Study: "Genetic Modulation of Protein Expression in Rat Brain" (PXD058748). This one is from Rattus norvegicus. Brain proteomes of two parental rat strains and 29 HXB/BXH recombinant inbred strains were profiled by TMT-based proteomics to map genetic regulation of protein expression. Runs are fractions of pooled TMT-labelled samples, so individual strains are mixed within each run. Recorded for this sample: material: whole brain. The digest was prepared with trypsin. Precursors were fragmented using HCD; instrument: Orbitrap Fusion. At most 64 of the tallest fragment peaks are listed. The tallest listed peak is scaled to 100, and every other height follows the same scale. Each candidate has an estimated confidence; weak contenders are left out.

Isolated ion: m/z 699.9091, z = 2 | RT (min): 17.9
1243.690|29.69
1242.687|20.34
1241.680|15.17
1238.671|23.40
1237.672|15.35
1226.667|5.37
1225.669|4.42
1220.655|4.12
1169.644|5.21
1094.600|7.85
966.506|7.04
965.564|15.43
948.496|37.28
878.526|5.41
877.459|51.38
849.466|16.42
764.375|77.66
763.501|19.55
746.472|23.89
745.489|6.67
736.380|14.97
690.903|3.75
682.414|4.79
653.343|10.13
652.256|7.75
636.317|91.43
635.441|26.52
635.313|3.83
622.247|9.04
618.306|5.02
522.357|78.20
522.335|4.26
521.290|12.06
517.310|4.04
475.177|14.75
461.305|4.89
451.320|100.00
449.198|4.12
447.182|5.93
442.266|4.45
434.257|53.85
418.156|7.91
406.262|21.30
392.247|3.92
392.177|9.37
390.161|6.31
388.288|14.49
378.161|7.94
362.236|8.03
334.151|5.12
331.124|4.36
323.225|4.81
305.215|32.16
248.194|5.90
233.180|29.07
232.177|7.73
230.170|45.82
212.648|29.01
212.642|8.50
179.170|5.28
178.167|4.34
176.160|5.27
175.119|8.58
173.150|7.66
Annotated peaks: 451.320 (y1) | 636.317 (b3) | 522.357 (y2) | 764.375 (b4) | 434.257 (b1) | 877.459 (b5) | 948.496 (b6) | 305.215 (intact tag) | 635.441 (y3) | 746.472 (y4-NH3) | 406.262 (a1) | 763.501 (y4) | 849.466 (a5) | 965.564 (y6) | 736.380 (a4) | 521.290 (b2) | 745.489 (y4-H2O) | 878.526 (y5) | 618.306 (b3-H2O) | 331.124 (internal SDQ) | 690.903 (prec-H2O^2+)
Rank 1: (tmtpro)-ESDQLAK(tmtpro)
Probability correct: 98%
PTMs: a TMTpro tag on the N-terminus and a TMTpro tag on K7
Chemical formula: C48[13C]14H105N11[15N]4O20
Error: +1.8 ppm
Bonds covered: 6 of 6
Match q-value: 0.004
Taxon: Rattus norvegicus